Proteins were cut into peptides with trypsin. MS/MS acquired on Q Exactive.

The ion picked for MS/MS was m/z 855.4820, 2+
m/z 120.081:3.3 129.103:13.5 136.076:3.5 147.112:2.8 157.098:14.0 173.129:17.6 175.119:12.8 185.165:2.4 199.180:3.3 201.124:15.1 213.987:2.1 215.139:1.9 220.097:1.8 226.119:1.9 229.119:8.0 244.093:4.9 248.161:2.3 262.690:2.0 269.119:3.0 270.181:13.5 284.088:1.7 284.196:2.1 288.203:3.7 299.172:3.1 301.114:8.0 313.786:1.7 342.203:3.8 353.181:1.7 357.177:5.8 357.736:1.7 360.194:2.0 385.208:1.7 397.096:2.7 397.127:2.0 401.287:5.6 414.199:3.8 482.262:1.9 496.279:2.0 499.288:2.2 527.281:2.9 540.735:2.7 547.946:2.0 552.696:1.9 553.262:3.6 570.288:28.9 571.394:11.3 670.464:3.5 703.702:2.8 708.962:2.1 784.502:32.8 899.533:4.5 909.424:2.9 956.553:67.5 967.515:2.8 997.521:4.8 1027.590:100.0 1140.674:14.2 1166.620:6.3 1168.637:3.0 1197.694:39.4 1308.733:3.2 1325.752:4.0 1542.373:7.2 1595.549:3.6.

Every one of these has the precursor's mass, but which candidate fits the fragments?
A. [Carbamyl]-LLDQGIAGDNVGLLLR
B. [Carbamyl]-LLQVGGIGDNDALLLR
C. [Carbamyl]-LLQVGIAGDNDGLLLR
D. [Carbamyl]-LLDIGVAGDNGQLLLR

Candidate A, [Carbamyl]-LLDQGIAGDNVGLLLR.

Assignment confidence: very likely
Fragment annotation: y1 +R (175.119); y2 +L (288.203); y3 +L (401.287); y5 +GL (571.394); y6 +V (670.464); y7 +N (784.502); y8 +D (899.533); y9 +G (956.553); y10 +A (1027.590); y11 +I (1140.674); y12 +G (1197.694); y13 +Q (1325.752); b1 +[Carbamyl]-L (157.098); b2 +L (270.181); b3 +D (385.208); b5 +QG (570.288); y13-NH3 (1308.733); b5-NH3 (553.262); b9-NH3 (909.424); a1 (129.103); internal LD-CO (201.124); internal LD (229.119); internal DQ (244.093); internal GLL (284.196); internal QGI (299.172); internal DQG (301.114); internal LDQ (357.177); internal LDQG (414.199)